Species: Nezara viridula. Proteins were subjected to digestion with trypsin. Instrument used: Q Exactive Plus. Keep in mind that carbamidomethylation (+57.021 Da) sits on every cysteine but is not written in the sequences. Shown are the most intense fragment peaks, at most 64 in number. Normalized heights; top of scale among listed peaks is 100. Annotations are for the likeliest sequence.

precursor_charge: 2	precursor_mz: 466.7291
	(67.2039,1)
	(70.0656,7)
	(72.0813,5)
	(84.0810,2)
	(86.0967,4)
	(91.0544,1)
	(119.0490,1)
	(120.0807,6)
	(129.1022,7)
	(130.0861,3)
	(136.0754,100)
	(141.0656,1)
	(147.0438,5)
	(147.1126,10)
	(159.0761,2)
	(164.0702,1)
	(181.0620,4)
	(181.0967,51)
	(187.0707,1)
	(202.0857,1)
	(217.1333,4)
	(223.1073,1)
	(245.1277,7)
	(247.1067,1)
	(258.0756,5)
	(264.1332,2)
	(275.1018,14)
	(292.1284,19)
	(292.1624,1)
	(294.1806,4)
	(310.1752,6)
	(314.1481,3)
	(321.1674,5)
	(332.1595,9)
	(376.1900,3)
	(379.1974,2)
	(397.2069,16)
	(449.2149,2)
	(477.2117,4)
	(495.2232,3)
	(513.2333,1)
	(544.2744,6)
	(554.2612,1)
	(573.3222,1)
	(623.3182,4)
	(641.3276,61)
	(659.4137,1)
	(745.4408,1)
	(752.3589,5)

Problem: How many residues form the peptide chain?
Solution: Residue count: 7.

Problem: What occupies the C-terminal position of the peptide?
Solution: Residue: lysine (K).

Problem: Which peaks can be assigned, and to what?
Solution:
- 70.0656: Imm-P
- 84.0810: Imm-K-NH3
- 120.0807: Imm-F
- 129.1022: y1-H2O
- 130.0861: y1-NH3
- 136.0754: Imm-Y
- 147.1126: y1
- 217.1333: int. PF-CO
- 245.1277: int. PF
- 264.1332: a2
- 275.1018: b2-NH3
- 292.1284: b2
- 292.1624: y2-H2O
- 310.1752: y2
- 314.1481: int. PFS-H2O
- 321.1674: y5^2
- 332.1595: int. PFS
- 376.1900: y6-H2O^2
- 379.1974: y3-H2O
- 397.2069: y3
- 495.2232: int. PFSY
- 544.2744: y4
- 623.3182: y5-H2O
- 641.3276: y5
- 752.3589: y6-NH3

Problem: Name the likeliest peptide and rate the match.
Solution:
#1 YQPFSYK (99%)

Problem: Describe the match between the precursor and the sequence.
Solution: Computed m/z 466.7293, giving -0.3 ppm error.

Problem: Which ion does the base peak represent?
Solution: Peak at m/z 136.0754, assigned Imm-Y: the immonium ion of tyrosine.

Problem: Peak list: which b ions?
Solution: b2.

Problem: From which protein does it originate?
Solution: alpha-amylase (NEZAVI_LOCUS2885, A0A9P0EDS8), residues 66 to 72; number of other genes with the same peptide: 1.